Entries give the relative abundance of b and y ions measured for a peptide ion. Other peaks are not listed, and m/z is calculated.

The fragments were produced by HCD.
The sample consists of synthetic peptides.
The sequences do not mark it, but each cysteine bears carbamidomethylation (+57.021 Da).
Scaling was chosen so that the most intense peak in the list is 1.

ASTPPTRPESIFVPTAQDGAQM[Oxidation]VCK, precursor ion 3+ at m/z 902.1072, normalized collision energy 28
147.113 0.057 "y(1)"
307.143 0.140 "y(2)"
405.186 0.023 "y(7)(2+)"
406.212 0.066 "y(3)"
512.757 0.023 "b(10)(2+)"
553.247 0.064 "y(4)"
562.247 0.029 "y(10)(2+)"
569.299 0.161 "b(11)(2+)"
642.833 0.220 "b(12)(2+)"
661.297 1.000 "y(12)(2+)"
681.306 0.070 "y(5)"
692.367 0.096 "b(13)(2+)"
711.378 0.776 "b(7)"
752.343 0.032 "y(6)"
809.364 0.221 "y(7)"
884.424 0.110 "y(16)(2+)"
924.391 0.206 "y(8)"
1024.506 0.062 "b(10)"
1052.450 0.144 "y(9)"
1123.487 0.127 "y(10)"
1137.590 0.228 "b(11)"
1223.099 0.036 "y(22)(2+)"
1224.535 0.091 "y(11)"
1284.658 0.825 "b(12)"
1321.588 0.723 "y(12)"
1383.727 0.688 "b(13)"

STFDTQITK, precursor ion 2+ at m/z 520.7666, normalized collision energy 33
147.113 1.000 "y(1)"
189.087 0.284 "b(2)"
248.160 0.204 "y(2)"
361.245 0.154 "y(3)"
426.727 0.041 "y(7)(2+)"
451.182 0.016 "b(4)"
489.303 0.051 "y(4)"
590.351 0.349 "y(5)"
705.378 0.514 "y(6)"
852.446 0.625 "y(7)"
953.494 0.019 "y(8)"

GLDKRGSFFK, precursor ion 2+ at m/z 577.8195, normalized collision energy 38
147.113 1.000 "y(1)"
171.113 0.157 "b(2)"
286.140 0.087 "b(3)"
294.181 0.226 "y(2)"
435.253 0.240 "y(7)(2+)"
714.389 0.082 "b(7)"
741.404 0.170 "y(6)"
861.458 0.209 "b(8)"
869.499 0.119 "y(7)"
984.526 0.134 "y(8)"
1008.526 0.185 "b(9)"